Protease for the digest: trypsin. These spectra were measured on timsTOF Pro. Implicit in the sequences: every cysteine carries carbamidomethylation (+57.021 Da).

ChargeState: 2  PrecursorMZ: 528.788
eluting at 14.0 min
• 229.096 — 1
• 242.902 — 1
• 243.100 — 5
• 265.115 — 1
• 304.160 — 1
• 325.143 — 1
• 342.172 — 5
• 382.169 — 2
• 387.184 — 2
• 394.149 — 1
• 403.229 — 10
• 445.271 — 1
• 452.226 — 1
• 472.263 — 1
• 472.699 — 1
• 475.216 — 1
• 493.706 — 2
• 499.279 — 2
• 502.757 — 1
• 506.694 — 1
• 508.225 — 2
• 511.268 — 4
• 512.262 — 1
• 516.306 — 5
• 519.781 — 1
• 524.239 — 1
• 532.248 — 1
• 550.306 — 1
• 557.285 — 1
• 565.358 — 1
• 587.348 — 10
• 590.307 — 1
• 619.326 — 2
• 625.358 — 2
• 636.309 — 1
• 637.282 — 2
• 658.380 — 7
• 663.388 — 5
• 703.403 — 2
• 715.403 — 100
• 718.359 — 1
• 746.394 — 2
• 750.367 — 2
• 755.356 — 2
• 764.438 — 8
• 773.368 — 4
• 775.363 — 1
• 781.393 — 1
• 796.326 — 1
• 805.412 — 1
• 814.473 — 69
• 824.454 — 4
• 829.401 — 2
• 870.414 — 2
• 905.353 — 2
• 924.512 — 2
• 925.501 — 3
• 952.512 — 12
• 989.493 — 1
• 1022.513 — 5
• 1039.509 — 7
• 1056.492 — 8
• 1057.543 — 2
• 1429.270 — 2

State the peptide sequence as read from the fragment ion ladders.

A neutral mass of 1055.561 Da follows from the precursor at m/z 528.788 with charge 2+.

Take water plus a proton (19.018) as the start and read the y series from the C-terminus:
y2 304.160: +285.142 = possibly E + R, or V + W (order not shown)
y3 403.229: +99.069 = V
y4 516.306: +113.077 = L/I
y5 587.348: +71.042 = A
y6 658.380: +71.032 = A
y7 715.403: +57.023 = G
y8 814.473: +99.070 = V
Delta mass, final y ion to intact peptide (MH+): 242.10 = possibly N + Q (order not shown)

What the steps support is [242.10]VGAALV[285.142]; they leave the rest open. Any L could be I.

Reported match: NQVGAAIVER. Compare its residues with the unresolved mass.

The gap of 242.10 is NQ, calculated 242.102.
The gap of 285.142 is ER, calculated 285.144.
The peptide's calculated mass is 1055.572 Da.

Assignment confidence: very high
Assigned peaks: y2 at 304.160, b3-NH3 at 325.143, b3 at 342.172, b4-NH3 at 382.169, y3 at 403.229, b5-H2O at 452.226, y4-NH3 at 499.279, y4 at 516.306, precursor-H2O++ at 519.781, b6-NH3 at 524.239, y5 at 587.348, y6 at 658.380, y7 at 715.403, y8 at 814.473, y9-H2O at 924.512, y9-NH3 at 925.501